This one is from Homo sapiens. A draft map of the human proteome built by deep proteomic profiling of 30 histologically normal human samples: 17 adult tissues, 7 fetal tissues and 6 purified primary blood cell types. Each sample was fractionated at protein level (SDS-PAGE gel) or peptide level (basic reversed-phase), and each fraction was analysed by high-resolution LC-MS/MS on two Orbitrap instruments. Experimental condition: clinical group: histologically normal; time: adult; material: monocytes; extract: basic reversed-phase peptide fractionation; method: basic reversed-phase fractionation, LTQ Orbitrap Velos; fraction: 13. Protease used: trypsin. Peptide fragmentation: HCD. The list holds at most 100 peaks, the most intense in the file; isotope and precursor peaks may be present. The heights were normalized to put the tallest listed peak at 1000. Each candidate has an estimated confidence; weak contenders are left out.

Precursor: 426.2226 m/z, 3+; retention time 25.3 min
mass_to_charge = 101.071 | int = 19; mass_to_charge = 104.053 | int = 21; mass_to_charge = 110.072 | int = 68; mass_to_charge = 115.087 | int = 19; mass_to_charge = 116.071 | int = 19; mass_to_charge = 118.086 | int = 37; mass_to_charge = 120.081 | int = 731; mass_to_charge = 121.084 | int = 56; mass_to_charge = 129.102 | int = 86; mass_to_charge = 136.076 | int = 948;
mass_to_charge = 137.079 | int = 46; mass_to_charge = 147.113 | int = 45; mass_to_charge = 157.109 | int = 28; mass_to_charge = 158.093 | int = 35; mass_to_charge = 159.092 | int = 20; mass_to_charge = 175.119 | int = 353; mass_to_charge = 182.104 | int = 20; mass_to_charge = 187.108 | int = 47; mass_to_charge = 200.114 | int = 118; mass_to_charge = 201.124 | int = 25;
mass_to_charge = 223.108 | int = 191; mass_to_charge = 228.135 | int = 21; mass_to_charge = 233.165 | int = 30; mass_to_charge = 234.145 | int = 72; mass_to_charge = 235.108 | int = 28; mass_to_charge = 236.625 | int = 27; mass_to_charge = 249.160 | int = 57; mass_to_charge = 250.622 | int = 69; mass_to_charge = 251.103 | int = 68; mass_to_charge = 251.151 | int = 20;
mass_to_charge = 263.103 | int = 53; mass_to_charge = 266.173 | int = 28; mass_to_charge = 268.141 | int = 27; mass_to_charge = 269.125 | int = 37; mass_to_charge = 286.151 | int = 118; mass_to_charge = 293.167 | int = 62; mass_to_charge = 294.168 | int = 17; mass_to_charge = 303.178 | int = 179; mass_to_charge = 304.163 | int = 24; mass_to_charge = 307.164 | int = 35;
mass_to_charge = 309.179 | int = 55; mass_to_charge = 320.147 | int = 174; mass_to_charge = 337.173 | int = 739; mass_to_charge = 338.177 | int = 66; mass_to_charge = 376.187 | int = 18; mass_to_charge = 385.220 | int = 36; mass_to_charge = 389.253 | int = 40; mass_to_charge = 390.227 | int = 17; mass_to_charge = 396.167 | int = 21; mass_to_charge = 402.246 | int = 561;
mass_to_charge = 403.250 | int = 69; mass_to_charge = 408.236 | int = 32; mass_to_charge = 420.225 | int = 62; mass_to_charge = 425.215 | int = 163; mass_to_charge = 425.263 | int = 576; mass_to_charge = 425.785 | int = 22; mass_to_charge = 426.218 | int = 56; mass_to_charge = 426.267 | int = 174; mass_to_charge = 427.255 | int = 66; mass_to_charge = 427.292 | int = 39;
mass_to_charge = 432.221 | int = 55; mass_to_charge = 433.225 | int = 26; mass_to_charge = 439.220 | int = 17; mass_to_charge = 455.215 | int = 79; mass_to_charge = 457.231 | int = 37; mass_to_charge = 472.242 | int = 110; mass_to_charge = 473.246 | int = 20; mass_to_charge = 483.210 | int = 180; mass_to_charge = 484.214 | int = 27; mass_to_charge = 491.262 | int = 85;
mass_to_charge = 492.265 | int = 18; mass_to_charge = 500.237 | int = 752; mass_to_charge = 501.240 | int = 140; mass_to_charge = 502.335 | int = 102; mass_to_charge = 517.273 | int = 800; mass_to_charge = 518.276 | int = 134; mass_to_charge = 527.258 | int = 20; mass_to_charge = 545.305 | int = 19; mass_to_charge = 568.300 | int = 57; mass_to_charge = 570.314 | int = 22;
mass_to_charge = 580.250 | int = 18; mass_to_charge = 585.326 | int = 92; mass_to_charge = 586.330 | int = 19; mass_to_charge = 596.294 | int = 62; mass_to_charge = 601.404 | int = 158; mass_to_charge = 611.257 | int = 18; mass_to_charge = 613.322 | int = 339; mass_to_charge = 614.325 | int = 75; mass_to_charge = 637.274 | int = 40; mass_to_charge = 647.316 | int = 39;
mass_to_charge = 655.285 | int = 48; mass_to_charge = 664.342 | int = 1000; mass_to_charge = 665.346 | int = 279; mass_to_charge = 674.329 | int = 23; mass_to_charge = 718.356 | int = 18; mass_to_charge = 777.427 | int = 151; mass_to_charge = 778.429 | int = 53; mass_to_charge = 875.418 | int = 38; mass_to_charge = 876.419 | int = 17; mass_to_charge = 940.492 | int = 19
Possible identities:
1. [Carbamyl]-RHYLFDVQR - secure
Modified residues: carbamylation on the N-terminus
Chemical formula: C57H85N19O15
Calculated mass: 1275.6473 Da
Mass error: -1.0 ppm
Matched intensity: 75%
Backbone bonds with an ion: 8 of 8
From protein: ATP synthase peripheral stalk subunit b, mitochondrial (ATP5PB, P24539)
Species: Homo sapiens
Stretches of unproven order: none
Annotated peaks: 175.12 y1, 303.18 y2, 402.25 y3, 517.27 y4, 664.34 y5, 777.43 y6, 940.49 y7, 200.11 b1, 337.17 b2, 500.24 b3, 250.62 b3(2+), 613.32 b4, 307.16 b4(2+), 875.42 b6, 157.11 y1-18, 158.09 y1-17, 286.15 y2-17, 385.22 y3-17, 647.32 y5-17, 320.15 b2-17, 483.21 b3-17, 596.29 b4-17, 309.18 a2, 472.24 a3, 585.33 a4, 420.23 prec-18(3+), 228.14 int. VQ, 235.11 int. FD-28, 263.10 int. FD, 376.19 int. LFD, 101.07 Q immonium, 110.07 H immonium, 120.08 F immonium, 136.08 Y immonium, 121.08 F immonium+i, 137.08 Y immonium+i, 338.18 b2+i, 403.25 y3+i, 473.25 a3+i, 484.21 b3-17+i, 501.24 b3+i, 518.28 y4+i, 586.33 a4+i, 614.33 b4+i, 665.35 y5+i, 778.43 y6+i, 876.42 b6+i